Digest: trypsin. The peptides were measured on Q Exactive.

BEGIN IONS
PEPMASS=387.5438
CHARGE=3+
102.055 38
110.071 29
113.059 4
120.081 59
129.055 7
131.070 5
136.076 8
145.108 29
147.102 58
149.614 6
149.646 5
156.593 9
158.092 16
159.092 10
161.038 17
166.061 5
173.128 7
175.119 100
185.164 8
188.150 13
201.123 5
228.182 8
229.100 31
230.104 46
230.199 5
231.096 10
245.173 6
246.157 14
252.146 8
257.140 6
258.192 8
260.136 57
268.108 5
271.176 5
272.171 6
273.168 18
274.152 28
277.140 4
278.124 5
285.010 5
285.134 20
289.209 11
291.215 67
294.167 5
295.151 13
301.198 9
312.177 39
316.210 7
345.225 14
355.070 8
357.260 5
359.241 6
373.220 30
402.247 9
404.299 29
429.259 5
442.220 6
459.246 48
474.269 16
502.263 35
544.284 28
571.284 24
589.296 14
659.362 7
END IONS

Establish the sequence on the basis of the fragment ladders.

A neutral mass of 1159.610 Da follows from the precursor at m/z 387.5438 with charge 3+.

The y-ion series, read from the C-terminus, with a start of 19.018 (water plus a proton):
y1 175.119: +156.101 = R
y2 312.177: +137.058 = H
y3 459.246: +147.069 = F
y5 659.362: +200.116 = a gap consistent with L/I + S, or T + V
Final y -> MH+: 501.25 = a gap, left open

Stepping through the b ions from the N-terminus, beginning from a proton (1.007):
b1 260.136: +259.129 = D with the terminal +144.10
b2 373.220: +113.084 = L/I
b3 502.263: +129.043 = E
b4 589.296: +87.033 = S

Given the precursor mass, the b ion at 589.296 and the y ion at 459.246 break bonds that are 113.08 apart: L/I

[+144.1021]-DLESLFHR is the matched peptide, and its calculated mass is 1159.611 Da. Note that the steps do not separate L from I.

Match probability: 99%
Marked peaks: [(102.055, "imm. E"), (110.071, "imm. H"), (120.081, "imm. F"), (145.108, "tag ion"), (156.593, "y(2) 2+"), (158.092, "y(1)-NH3"), (173.128, "SL-CO internal"), (175.119, "y(1)"), (201.123, "SL internal"), (257.140, "FH-CO internal"), (260.136, "b(1)"), (285.134, "FH internal"), (294.167, "y(2)-H2O"), (295.151, "y(2)-NH3"), (312.177, "y(2)"), (345.225, "a(2)"), (373.220, "b(2)"), (442.220, "y(3)-NH3"), (459.246, "y(3)"), (474.269, "a(3)"), (502.263, "b(3)"), (571.284, "b(4)-H2O"), (589.296, "b(4)"), (659.362, "y(5)")]